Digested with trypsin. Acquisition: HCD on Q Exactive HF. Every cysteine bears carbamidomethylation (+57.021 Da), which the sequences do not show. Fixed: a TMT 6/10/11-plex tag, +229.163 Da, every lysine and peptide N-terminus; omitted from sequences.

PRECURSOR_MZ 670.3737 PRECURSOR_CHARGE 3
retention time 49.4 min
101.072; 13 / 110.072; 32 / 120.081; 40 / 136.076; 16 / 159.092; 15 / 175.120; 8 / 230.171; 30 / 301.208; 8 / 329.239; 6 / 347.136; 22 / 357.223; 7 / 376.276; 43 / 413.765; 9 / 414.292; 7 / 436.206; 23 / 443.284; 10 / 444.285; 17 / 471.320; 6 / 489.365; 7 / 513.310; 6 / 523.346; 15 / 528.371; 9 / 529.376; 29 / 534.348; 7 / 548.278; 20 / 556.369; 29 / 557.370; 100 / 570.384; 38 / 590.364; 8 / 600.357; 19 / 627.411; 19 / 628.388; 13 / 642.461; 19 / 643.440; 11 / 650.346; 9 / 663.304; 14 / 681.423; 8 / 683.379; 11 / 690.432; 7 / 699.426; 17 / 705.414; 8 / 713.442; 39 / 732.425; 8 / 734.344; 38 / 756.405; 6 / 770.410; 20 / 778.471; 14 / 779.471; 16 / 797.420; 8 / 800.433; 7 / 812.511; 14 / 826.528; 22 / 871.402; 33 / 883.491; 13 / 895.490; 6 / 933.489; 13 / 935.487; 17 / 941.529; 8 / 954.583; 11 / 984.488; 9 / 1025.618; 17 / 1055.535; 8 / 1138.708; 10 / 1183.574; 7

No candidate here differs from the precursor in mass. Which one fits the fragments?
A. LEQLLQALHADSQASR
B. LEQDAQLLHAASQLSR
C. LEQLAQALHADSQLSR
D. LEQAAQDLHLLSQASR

(A)
How many b and y ions match? 15 for A, 2 for B, 3 for C and 3 for D.

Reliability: 99%
Marked peaks:
y1: 175.120
y5: 548.278
y6: 663.304
y7: 734.344
y8: 871.402
y8²⁺: 436.206
y9: 984.488
y10: 1055.535
y11: 1183.574
b3: 600.357
b4: 713.442
b5: 826.528
b6: 954.583
b7: 1025.618
b8: 1138.708
Q immonium: 101.072
H immonium: 110.072
whole tag: 230.171